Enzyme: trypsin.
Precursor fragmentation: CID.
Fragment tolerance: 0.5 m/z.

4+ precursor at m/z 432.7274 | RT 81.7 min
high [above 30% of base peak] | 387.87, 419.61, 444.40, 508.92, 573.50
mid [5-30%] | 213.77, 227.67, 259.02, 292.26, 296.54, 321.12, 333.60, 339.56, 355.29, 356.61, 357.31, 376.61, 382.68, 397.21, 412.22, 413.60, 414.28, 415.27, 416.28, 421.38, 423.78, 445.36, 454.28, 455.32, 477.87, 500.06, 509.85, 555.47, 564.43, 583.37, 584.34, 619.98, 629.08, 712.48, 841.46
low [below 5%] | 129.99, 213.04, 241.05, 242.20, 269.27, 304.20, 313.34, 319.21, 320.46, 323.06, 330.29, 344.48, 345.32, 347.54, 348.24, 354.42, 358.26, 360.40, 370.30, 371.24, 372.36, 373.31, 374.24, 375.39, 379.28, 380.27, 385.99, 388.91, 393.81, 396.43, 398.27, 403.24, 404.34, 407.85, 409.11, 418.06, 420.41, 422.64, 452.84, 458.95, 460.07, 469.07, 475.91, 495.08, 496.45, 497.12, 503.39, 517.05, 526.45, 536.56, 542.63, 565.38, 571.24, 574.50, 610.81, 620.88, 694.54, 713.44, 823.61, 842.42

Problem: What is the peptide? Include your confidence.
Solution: IQLVEEELDRAQER, 0.99

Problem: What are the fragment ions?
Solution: 444.40 [y7++], 387.87 [y6++], 508.92 [y8++], 573.50 [y9++], 415.27 [y3-NH3], 454.28 [b4], 414.28 [y3-H2O], 421.38 [b7++], 382.68 [y9+++], 583.37 [b5], 292.26 [b5++], 355.29 [b3], 564.43 [y9-H2O++], 477.87 [b8++], 712.48 [b6], 841.46 [b7], 455.32 [b4 isotope], 584.34 [b5 isotope], 416.28 [y3-NH3 isotope], 842.42 [b7 isotope], 713.44 [b6 isotope], 304.20 [y2]

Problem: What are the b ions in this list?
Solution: b3, b4, b5, b6, b7 and b8.

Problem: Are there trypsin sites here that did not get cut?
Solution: 1, on the C-terminal side of R10.